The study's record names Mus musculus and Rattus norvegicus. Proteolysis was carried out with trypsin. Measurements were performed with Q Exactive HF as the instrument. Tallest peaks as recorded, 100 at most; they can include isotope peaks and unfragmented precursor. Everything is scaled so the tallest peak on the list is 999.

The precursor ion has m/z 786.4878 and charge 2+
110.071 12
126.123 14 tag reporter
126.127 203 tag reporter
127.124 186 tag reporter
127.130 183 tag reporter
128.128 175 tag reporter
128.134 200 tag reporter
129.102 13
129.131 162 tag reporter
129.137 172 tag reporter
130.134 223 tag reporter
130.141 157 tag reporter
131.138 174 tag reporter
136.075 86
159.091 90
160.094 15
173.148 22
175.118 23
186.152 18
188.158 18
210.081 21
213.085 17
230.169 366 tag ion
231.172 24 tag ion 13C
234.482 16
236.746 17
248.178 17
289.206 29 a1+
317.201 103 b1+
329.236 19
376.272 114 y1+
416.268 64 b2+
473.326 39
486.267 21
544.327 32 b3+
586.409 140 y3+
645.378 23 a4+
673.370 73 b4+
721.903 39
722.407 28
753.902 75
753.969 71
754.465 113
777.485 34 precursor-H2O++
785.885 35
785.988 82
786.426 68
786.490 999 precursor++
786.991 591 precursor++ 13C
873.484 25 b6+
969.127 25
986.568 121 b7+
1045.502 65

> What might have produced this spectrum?
(tmt)-SVQETVLPIK(tmt), near certain